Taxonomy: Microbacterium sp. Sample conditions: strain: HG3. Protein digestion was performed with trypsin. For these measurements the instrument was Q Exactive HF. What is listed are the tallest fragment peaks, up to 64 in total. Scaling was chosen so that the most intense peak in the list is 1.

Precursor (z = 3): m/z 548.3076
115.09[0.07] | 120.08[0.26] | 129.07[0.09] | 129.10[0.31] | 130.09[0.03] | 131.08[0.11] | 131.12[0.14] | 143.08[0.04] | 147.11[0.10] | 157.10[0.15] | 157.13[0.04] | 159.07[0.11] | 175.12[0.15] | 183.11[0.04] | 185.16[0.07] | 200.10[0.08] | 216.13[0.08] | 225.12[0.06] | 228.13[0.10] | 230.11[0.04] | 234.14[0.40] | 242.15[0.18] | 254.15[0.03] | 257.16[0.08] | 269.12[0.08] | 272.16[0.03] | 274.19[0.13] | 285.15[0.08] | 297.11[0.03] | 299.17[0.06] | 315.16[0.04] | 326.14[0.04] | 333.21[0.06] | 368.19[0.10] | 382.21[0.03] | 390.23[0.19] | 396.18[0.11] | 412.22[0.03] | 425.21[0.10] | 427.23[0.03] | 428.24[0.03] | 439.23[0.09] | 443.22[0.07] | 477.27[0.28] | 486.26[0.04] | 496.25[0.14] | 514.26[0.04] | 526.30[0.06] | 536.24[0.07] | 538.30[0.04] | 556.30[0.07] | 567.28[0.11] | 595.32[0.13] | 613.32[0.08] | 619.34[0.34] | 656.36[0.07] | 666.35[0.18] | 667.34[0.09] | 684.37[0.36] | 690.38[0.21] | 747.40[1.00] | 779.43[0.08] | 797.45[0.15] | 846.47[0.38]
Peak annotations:
147.11,y1 +K
234.14,y2 +S
333.21,y3 +V
390.23,y4 +G
477.27,y5 +S
619.34,y7 +AA
690.38,y8 +A
747.40,y9 +G
846.47,y10 +V
242.15,b2 +LQ
299.17,b3 +G
427.23,b5 +AG
526.30,b6 +V
613.32,b7 +S
684.37,b8 +A
797.45,b9 +I
129.10,y1-H2O
130.09,y1-NH3
216.13,y2-H2O
225.12,b2-NH3
595.32,b7-H2O
666.35,b8-H2O
667.34,b8-NH3
779.43,b9-H2O
115.09,AA-CO internal
129.07,GA internal
131.08,SA-CO internal
143.08,AA internal
157.10,GV internal
159.07,SA internal
200.10,GAA internal
228.13,AGV internal
230.11,AAS internal
254.15,SAI-H2O internal
272.16,SAI internal
285.15,GAGV internal
Interpretation: LQGAGVSAIVGAAASGVSK - 99%
Modifications: none | Monoisotopic mass: 1641.9050 Da | Precursor error: -2.4 ppm | Explained intensity: 72% | Bonds covered: 15 of 18 | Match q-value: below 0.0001 | Neutral mass: 1641.901 Da | Order taken from the database: L1-Q2, A4-G5